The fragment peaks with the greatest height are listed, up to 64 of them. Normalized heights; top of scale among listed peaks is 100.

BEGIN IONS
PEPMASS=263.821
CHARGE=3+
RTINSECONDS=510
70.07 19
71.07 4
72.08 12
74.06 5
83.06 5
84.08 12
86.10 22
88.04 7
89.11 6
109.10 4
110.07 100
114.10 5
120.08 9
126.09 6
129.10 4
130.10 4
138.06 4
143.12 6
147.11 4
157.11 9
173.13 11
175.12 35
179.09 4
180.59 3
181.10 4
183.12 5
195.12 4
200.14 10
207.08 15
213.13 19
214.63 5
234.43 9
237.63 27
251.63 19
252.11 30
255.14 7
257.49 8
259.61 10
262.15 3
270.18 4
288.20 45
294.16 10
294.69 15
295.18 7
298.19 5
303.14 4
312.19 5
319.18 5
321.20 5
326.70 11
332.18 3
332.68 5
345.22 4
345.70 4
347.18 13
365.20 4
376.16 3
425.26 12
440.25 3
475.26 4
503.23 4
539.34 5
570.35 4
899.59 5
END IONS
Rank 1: HGHGLLR (likely)
Observed mass: 788.441 Da
Assignments:
- Imm-L/I, 86.10
- Imm-H, 110.07
- y1-H2O, 157.11
- y1, 175.12
- b5^2, 251.63
- int GHG, 252.11
- y2, 288.20
- y6^2, 326.70

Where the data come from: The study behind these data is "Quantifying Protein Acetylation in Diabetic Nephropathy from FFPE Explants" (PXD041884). The sample derives from Homo sapiens. Conditions of this sample: material: kidney explant tissue (formalin-fixed paraffin-embedded); clinical group: non-diabetic control. Digestion of the proteins employed trypsin. Instrument and fragmentation method: 6550 iFunnel Q-TOF LC/MS, CID.